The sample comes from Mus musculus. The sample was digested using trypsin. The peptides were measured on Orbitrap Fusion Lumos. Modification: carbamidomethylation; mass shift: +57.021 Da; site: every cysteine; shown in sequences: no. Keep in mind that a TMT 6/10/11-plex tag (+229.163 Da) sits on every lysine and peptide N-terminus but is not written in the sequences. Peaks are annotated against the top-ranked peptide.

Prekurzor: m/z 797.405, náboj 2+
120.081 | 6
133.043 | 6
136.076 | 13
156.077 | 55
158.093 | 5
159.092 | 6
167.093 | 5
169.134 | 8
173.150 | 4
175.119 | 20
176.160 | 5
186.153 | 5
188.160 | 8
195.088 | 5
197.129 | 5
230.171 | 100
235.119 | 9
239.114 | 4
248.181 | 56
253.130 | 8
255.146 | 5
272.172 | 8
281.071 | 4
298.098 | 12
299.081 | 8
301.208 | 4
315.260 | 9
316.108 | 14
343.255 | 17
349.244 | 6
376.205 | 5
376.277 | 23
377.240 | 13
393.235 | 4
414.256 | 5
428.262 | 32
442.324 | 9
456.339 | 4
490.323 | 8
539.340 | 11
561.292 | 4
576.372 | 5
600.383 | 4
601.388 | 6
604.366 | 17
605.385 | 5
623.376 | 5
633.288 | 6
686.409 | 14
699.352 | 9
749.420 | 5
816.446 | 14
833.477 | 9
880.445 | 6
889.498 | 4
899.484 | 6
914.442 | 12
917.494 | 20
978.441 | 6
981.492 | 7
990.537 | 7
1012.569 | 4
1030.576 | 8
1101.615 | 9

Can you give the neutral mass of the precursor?
1592.795 Da, obtained as 2 × (m/z − 1.00728).

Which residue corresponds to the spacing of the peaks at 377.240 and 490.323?
Between the peaks lies a gap of 113.083, matching leucine or isoleucine (L/I), for which the residue mass is 113.084.

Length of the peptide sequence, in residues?
Its length is 11 residues.

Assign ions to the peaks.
{"230.171": "whole tag", "156.077": "y1", "917.494": "b6-CH4SO", "604.366": "b3", "316.108": "y2", "816.446": "b5-CH4SO", "377.240": "b1", "298.098": "y2-H2O", "1101.615": "b8-CH4SO", "490.323": "b2", "1030.576": "b7-CH4SO", "981.492": "b6", "133.043": "immonium C(cam)", "880.445": "b5", "120.081": "immonium F", "349.244": "a1", "576.372": "a3"}

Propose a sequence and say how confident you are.
FLNM(+15.99)ETIALCH
Reliability: secure

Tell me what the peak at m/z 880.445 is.
m/z 880.445 corresponds to b5, i.e. the first 5 residues (FLNME), charge 1+.